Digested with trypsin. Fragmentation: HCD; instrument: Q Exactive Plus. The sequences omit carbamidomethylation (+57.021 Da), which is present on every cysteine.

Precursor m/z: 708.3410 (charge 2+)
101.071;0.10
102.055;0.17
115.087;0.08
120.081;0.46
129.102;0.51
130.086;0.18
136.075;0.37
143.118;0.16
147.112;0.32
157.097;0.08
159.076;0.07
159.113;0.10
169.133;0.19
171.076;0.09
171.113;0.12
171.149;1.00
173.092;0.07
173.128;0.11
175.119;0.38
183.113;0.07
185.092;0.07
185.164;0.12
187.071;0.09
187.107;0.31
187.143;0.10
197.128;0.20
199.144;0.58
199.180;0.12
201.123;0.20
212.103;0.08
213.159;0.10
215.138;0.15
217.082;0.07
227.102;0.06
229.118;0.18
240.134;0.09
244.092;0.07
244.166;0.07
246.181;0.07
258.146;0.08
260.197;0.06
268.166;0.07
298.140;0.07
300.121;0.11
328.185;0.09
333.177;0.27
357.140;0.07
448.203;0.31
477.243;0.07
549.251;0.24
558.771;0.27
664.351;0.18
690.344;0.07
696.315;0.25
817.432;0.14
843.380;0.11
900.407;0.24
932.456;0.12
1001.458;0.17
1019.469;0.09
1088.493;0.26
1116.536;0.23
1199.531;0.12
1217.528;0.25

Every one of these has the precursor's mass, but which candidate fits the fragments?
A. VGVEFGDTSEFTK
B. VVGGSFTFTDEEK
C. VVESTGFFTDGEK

VVESTGFFTDGEK, listed as C. Matching b and y ions: 2 for A, 3 for B and 12 for C.

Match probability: 99%
Matched peaks: y1 147.112 | y3 333.177 | y4 448.203 | y5 549.251 | y6 696.315 | y7 843.380 | y8 900.407 | y9 1001.458 | y10 1088.493 | y11 1217.528 | b2 199.144 | b3 328.185 | y1-H2O 129.102 | y1-NH3 130.086 | y2-H2O 258.146 | a2 171.149 | int. TG 159.076 | int. GE 187.071 | int. VE-CO 201.123 | int. ES 217.082 | int. VE 229.118 | E immonium 102.055 | F immonium 120.081